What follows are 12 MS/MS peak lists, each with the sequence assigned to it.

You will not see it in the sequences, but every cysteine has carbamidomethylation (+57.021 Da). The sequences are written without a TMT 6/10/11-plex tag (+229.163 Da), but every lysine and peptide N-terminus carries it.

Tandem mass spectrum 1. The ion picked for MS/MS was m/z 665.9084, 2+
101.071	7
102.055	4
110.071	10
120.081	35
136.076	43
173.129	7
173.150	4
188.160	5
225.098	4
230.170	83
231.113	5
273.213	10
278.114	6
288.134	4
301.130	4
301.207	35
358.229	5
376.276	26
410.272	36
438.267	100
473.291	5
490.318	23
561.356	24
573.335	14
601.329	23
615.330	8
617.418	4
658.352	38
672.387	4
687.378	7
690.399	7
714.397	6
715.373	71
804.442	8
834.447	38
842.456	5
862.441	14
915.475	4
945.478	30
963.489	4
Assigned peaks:
| m/z | ion |
|---|---|
| 376.276 | y1 |
| 617.418 | y3 |
| 358.229 | b1 |
| 615.330 | b3 |
| 714.397 | b4 |
| 842.456 | b5 |
| 101.071 | imm. Q |
| 102.055 | imm. E |
| 230.170 | cleaved tag |
Rank 1: QQEVQLK (strong)
Elemental formula: C53[13C]8H105N13[15N]2O17; Cleavages seen: 5 of 6; Neutral mass: 1329.802 Da

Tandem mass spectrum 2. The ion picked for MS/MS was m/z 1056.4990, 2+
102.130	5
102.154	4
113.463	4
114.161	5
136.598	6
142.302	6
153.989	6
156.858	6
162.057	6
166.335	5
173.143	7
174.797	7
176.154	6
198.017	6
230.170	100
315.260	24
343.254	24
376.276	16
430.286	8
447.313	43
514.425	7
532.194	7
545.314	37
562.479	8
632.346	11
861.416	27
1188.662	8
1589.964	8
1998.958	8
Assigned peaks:
| m/z | ion |
|---|---|
| 376.276 | y1 |
| 447.313 | y2 |
| 343.254 | b1 |
| 430.286 | b2 |
| 545.314 | b3 |
| 632.346 | b4 |
| 861.416 | b6 |
| 315.260 | a1 |
| 230.170 | cleaved tag |
Rank 1: ISDSNDQESANCDAK (very strong)
Elemental formula: C78[13C]8H140N22[15N]2O35S; Cleavages seen: 7 of 14; Neutral mass: 2110.983 Da

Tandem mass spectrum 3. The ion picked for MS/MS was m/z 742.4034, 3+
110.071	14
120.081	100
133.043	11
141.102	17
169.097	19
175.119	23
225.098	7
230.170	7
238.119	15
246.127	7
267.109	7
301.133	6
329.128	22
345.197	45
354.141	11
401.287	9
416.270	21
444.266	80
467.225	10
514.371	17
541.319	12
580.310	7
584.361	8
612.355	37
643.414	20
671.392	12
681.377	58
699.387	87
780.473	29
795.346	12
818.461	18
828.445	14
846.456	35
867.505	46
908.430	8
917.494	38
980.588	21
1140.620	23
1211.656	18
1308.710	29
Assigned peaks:
| m/z | ion |
|---|---|
| 175.119 | y1 |
| 401.287 | y3 |
| 514.371 | y4 |
| 643.414 | y5 |
| 780.473 | y6 |
| 867.505 | y7 |
| 980.588 | y8 |
| 1140.620 | y9 |
| 1211.656 | y10 |
| 1308.710 | y11 |
| 345.197 | b1 |
| 444.266 | b2 |
| 541.319 | b3 |
| 612.355 | b4 |
| 699.387 | b5 |
| 846.456 | b6 |
| 917.494 | b7 |
| 681.377 | b5-H2O |
| 828.445 | b6-H2O |
| 416.270 | a2 |
| 584.361 | a4 |
| 671.392 | a5 |
| 818.461 | a6 |
| 141.102 | PA-CO internal |
| 169.097 | PA internal |
| 225.098 | SH internal |
| 267.109 | HE internal |
| 329.128 | PAC internal |
| 354.141 | SHE internal |
| 467.225 | LSHE internal |
| 110.071 | imm. H |
| 120.081 | imm. F |
| 133.043 | imm. C(cam) |
| 230.170 | cleaved tag |
Rank 1: DVPASFAPACLSHEIIIR (very strong)
Elemental formula: C97[13C]4H162N25[15N]O28S; Cleavages seen: 16 of 17; Neutral mass: 2224.188 Da

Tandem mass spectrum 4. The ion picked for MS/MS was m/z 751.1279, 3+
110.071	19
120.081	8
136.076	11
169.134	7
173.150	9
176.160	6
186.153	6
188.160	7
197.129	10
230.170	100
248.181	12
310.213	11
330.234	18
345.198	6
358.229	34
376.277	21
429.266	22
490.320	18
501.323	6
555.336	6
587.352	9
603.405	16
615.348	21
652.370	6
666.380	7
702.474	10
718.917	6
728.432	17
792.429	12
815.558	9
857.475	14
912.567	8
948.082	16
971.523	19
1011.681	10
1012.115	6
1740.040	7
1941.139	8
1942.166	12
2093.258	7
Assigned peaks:
| m/z | ion |
|---|---|
| 376.277 | y1 |
| 490.320 | y2 |
| 603.405 | y3 |
| 702.474 | y4 |
| 815.558 | y5 |
| 1011.681 | y7 |
| 358.229 | b1 |
| 429.266 | b2 |
| 615.348 | b3 |
| 728.432 | b4 |
| 857.475 | b5 |
| 971.523 | b6 |
| 718.917 | b10^2+ |
| 330.234 | a1 |
| 587.352 | a3 |
| 169.134 | PV-CO internal |
| 197.129 | PV internal |
| 310.213 | PVL internal |
| 230.170 | cleaved tag |
Rank 1: QAWLENIRPVLVINK (very strong)
Elemental formula: C99[13C]8H177N25[15N]2O25; Cleavages seen: 12 of 14; Neutral mass: 2250.362 Da

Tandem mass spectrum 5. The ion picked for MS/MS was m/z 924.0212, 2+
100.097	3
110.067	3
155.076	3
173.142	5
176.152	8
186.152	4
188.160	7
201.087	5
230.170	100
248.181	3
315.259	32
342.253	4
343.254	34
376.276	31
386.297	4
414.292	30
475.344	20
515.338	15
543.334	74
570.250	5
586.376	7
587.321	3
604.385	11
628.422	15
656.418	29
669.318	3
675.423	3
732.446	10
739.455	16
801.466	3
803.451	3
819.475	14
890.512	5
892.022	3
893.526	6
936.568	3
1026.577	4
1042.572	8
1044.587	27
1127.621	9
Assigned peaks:
| m/z | ion |
|---|---|
| 376.276 | y1 |
| 475.344 | y2 |
| 604.385 | y3 |
| 675.423 | y4 |
| 732.446 | y5 |
| 819.475 | y6 |
| 890.512 | y7 |
| 1044.587 | y9 |
| 343.254 | b1 |
| 414.292 | b2 |
| 543.334 | b3 |
| 656.418 | b4 |
| 803.451 | b5 |
| 586.376 | y3-H2O |
| 801.466 | y6-H2O |
| 1026.577 | y9-H2O |
| 1127.621 | y10-CH4SO |
| 739.455 | b5-CH4SO |
| 893.526 | b7-CH4SO |
| 315.259 | a1 |
| 386.297 | a2 |
| 515.338 | a3 |
| 628.422 | a4 |
| 892.022 | prec-CH4SO^2+ |
| 201.087 | AE internal |
| 230.170 | cleaved tag |
Rank 1: IAELM(ox)PGASGAEVK (very strong)
Elemental formula: C75[13C]8H141N17[15N]2O25S; Cleavages seen: 12 of 13; Neutral mass: 1846.028 Da

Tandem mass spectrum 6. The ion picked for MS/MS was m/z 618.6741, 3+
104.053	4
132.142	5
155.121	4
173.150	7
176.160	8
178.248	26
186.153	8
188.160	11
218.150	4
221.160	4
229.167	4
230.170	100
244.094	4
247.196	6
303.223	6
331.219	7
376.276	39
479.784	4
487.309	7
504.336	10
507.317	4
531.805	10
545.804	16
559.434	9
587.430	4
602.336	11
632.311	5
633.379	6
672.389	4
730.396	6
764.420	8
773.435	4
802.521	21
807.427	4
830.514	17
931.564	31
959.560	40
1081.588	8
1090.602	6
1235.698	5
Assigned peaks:
| m/z | ion |
|---|---|
| 376.276 | y1 |
| 504.336 | y2 |
| 633.379 | y3 |
| 764.420 | y4 |
| 587.430 | b1 |
| 830.514 | b3 |
| 959.560 | b4 |
| 1090.602 | b5 |
| 545.804 | b5^2+ |
| 487.309 | y2-NH3 |
| 559.434 | a1 |
| 802.521 | a3 |
| 931.564 | a4 |
| 104.053 | imm. M |
| 230.170 | cleaved tag |
Rank 1: KNEEMMEQK (very strong)
Elemental formula: C70[13C]12H139N16[15N]3O24S2; Cleavages seen: 7 of 8; Neutral mass: 1853.000 Da

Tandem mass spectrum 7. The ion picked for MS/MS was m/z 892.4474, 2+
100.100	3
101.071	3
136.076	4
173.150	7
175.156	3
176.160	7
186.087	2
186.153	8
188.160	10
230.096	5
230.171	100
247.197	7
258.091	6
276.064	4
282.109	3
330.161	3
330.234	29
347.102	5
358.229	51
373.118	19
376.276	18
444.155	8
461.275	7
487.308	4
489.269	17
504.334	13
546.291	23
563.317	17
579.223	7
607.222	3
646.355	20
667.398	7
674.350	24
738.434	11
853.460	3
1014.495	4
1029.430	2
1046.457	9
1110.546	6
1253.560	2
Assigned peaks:
| m/z | ion |
|---|---|
| 376.276 | y1 |
| 504.334 | y2 |
| 667.398 | y3 |
| 738.434 | y4 |
| 853.460 | y5 |
| 1110.546 | y7 |
| 358.229 | b1 |
| 489.269 | b2 |
| 546.291 | b3 |
| 674.350 | b4 |
| 1046.457 | b7 |
| 487.308 | y2-NH3 |
| 1029.430 | b7-NH3 |
| 330.234 | a1 |
| 461.275 | a2 |
| 646.355 | a4 |
| 186.087 | GQ internal |
| 230.096 | PC-CO internal |
| 258.091 | PC internal |
| 276.064 | CD internal |
| 347.102 | CDA internal |
| 373.118 | PCD internal |
| 444.155 | PCDA internal |
| 607.222 | PCDAY internal |
| 101.071 | imm. Q |
| 136.076 | imm. Y |
| 230.171 | cleaved tag |
Rank 1: QMGQPCDAYQK (very strong)
Elemental formula: C70[13C]8H124N18[15N]2O23S2; Cleavages seen: 9 of 10; Neutral mass: 1782.880 Da

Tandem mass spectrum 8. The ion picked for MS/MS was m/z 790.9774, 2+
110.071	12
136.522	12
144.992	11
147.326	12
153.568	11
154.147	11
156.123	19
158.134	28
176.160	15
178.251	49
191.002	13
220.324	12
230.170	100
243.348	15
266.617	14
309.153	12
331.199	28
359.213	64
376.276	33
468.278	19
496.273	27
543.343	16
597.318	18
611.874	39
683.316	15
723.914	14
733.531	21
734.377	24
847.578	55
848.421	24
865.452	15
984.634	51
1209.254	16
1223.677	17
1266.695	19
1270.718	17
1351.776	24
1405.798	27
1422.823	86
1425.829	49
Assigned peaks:
| m/z | ion |
|---|---|
| 376.276 | y1 |
| 733.531 | y2 |
| 847.578 | y3 |
| 984.634 | y4 |
| 543.343 | y5^2+ |
| 611.874 | y6^2+ |
| 359.213 | b1 |
| 496.273 | b2 |
| 597.318 | b3 |
| 734.377 | b4 |
| 848.421 | b5 |
| 468.278 | a2 |
| 110.071 | imm. H |
| 230.170 | cleaved tag |
Rank 1: EHTHNKK (very strong)
Elemental formula: C61[13C]12H120N17[15N]3O18; Cleavages seen: 6 of 6; Neutral mass: 1579.940 Da

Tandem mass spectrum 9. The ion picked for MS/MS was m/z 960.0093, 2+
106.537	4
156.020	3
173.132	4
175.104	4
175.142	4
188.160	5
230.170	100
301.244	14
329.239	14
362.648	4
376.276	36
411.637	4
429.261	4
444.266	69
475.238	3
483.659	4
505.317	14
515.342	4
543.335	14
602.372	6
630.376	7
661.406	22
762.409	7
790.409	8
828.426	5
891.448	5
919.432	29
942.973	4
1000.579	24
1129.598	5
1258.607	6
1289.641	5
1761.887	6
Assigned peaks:
| m/z | ion |
|---|---|
| 376.276 | y1 |
| 505.317 | y2 |
| 661.406 | y4 |
| 1000.579 | y7 |
| 1289.641 | y9 |
| 329.239 | b1 |
| 444.266 | b2 |
| 543.335 | b3 |
| 630.376 | b4 |
| 790.409 | b5 |
| 919.432 | b6 |
| 1129.598 | b8 |
| 1258.607 | b9 |
| 301.244 | a1 |
| 515.342 | a3 |
| 602.372 | a4 |
| 891.448 | a6 |
| 230.170 | cleaved tag |
Rank 1: VDVSCEPLEGVEK (very strong)
Elemental formula: C77[13C]8H141N17[15N]2O28S; Cleavages seen: 10 of 12; Neutral mass: 1918.004 Da

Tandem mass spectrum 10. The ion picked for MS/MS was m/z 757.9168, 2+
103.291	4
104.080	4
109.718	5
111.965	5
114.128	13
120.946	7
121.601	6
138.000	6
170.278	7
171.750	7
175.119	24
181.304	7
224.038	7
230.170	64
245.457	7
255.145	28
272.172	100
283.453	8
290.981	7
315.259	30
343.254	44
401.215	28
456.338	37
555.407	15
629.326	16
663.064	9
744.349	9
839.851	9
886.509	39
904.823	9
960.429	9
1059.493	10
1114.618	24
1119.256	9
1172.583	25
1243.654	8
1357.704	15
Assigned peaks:
| m/z | ion |
|---|---|
| 175.119 | y1 |
| 272.172 | y2 |
| 401.215 | y3 |
| 629.326 | y5 |
| 744.349 | y6 |
| 960.429 | y8 |
| 1059.493 | y9 |
| 1172.583 | y10 |
| 343.254 | b1 |
| 456.338 | b2 |
| 555.407 | b3 |
| 886.509 | b6 |
| 1114.618 | b8 |
| 1243.654 | b9 |
| 255.145 | y2-NH3 |
| 315.259 | a1 |
| 230.170 | cleaved tag |
Rank 1: ILVSEDLDEPR (very strong)
Elemental formula: C63[13C]4H112N15[15N]O23; Cleavages seen: 8 of 10; Neutral mass: 1513.819 Da

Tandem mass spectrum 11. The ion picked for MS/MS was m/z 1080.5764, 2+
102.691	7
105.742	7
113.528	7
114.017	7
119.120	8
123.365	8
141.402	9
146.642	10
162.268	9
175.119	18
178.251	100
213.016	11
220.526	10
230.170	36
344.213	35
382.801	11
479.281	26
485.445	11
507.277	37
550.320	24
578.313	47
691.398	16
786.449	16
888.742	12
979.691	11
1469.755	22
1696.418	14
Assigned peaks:
| m/z | ion |
|---|---|
| 175.119 | y1 |
| 786.449 | y8 |
| 1469.755 | y15 |
| 344.213 | b1 |
| 507.277 | b2 |
| 578.313 | b3 |
| 691.398 | b4 |
| 479.281 | a2 |
| 550.320 | a3 |
| 230.170 | cleaved tag |
Rank 1: NYALPSPATTEGGSLTPVR (strong)
Elemental formula: C92[13C]4H155N24[15N]O31; Cleavages seen: 6 of 18; Neutral mass: 2159.138 Da

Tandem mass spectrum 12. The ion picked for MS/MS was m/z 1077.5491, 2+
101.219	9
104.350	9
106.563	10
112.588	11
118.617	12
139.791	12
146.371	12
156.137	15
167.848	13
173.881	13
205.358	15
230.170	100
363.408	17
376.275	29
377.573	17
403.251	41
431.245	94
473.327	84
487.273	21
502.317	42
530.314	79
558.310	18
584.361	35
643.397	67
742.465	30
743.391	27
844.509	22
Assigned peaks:
| m/z | ion |
|---|---|
| 376.275 | y1 |
| 473.327 | y2 |
| 431.245 | b3 |
| 530.314 | b4 |
| 643.397 | b5 |
| 742.465 | b6 |
| 584.361 | y3-NH3 |
| 403.251 | a3 |
| 502.317 | a4 |
| 230.170 | cleaved tag |
Rank 1: GGSVLVTCSTSCDQPK (strong)
Elemental formula: C83[13C]8H154N22[15N]2O31S2; Cleavages seen: 6 of 15; Neutral mass: 2153.084 Da

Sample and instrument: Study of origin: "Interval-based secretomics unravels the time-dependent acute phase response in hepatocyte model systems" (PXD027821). organism=Homo sapiens. The study measures time-resolved protein secretion of the hepatocyte cell lines HepG2 and HepaRG after acute-phase stimulation with IL1b or IL6, using short serum-free collection windows over several days. It also tests ADAM and matrix metalloprotease inhibitors, such as TAPI-0, for their effect on cell surface shedding. Samples were multiplexed with TMT labels. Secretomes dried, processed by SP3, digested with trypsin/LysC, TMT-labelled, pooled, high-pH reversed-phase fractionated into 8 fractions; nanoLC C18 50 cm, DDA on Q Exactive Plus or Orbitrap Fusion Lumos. The protease used was trypsin.